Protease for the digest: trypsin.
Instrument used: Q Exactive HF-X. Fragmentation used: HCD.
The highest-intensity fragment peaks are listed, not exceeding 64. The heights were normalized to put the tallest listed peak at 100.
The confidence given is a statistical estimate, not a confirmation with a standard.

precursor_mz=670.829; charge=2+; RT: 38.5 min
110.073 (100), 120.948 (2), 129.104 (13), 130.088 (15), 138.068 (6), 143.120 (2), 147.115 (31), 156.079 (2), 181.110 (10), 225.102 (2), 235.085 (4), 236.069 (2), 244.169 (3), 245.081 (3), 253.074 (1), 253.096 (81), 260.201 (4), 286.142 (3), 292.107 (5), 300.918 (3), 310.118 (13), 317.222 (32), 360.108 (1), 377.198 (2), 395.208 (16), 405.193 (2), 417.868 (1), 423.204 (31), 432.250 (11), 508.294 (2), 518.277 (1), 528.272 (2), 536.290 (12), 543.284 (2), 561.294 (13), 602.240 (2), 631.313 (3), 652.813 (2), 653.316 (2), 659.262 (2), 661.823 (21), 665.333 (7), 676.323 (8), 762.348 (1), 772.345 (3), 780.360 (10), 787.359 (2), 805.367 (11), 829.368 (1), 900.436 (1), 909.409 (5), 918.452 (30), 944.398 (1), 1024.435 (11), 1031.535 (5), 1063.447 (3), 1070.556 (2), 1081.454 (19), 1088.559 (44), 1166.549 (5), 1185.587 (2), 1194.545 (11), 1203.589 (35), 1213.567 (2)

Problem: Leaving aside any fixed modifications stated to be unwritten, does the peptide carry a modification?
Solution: None.

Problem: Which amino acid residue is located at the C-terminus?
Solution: Lysine, symbol K.

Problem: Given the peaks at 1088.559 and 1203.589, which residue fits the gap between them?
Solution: The observed gap, 115.030, agrees with the residue mass of aspartate (D), 115.027.

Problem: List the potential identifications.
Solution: {"HDGILEDEDGIK": "almost certain"}

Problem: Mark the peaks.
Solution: 110.073 immonium H; 129.104 y(1)-H2O; 130.088 y(1)-NH3; 147.115 y(1); 225.102 a(2); 235.085 b(2)-H2O; 245.081 internal-ED; 253.096 b(2); 260.201 y(2); 286.142 internal-DGI; 292.107 b(3)-H2O; 310.118 b(3); 317.222 y(3); 360.108 internal-DED; 395.208 a(4); 405.193 b(4)-H2O; 423.204 b(4); 432.250 y(4); 508.294 a(5); 518.277 b(5)-H2O; 536.290 b(5); 543.284 y(5)-H2O; 561.294 y(5); 661.823 p-H2O 2+; 665.333 b(6); 676.323 y(6); 762.348 b(7)-H2O; 780.360 b(7); 787.359 y(7)-H2O; 805.367 y(7); 900.436 y(8)-H2O; 909.409 b(8); 918.452 y(8); 1024.435 b(9); 1031.535 y(9); 1063.447 b(10)-H2O; 1070.556 y(10)-H2O; 1081.454 b(10); 1088.559 y(10); 1166.549 a(11); 1185.587 y(11)-H2O; 1194.545 b(11); 1203.589 y(11)

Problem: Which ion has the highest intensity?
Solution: The annotation at m/z 110.073 is immonium H, which stands for the immonium ion of histidine.